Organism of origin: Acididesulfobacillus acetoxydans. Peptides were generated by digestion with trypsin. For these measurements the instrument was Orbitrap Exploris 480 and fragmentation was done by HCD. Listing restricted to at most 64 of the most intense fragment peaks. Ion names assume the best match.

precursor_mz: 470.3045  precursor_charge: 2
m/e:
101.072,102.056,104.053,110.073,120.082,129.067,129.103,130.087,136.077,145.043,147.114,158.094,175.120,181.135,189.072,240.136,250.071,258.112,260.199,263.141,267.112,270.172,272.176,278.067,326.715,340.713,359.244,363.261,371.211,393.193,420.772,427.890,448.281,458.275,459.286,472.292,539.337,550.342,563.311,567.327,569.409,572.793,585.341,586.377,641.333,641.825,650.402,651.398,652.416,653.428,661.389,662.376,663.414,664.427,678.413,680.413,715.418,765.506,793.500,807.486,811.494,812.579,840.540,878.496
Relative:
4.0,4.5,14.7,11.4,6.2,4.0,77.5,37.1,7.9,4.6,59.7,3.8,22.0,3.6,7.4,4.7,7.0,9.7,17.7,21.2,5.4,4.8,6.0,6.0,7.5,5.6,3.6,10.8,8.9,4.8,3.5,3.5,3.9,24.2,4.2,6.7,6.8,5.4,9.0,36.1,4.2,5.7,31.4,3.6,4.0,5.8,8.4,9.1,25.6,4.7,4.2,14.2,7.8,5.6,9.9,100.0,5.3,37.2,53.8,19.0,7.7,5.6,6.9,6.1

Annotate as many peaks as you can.
147.114 → y_1 +K
260.199 → y_2 +L
569.409 → y_5 +PVL
363.261 → y_6 2+ +R
840.540 → y_7 +D
420.772 → y_7 2+
371.211 → b_3 +VDR
567.327 → b_5 +PV
680.413 → b_6 +L
340.713 → b_6 2+
793.500 → b_7 +L
129.103 → y_1-H2O
130.087 → y_1-NH3
539.337 → a_5
652.416 → a_6
765.506 → a_7

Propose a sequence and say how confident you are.
VDRPVLLK
Confidence in the match: confident, 99%

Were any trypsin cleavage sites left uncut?
No, none.

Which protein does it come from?
3-deoxy-8-phosphooctulonate synthase/3-deoxy-7-phosphoheptulonate synthase (DEACI_2591, A0A8S0WZM3), residues 200 to 207.

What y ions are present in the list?
y1, y2, y5, y6 and y7.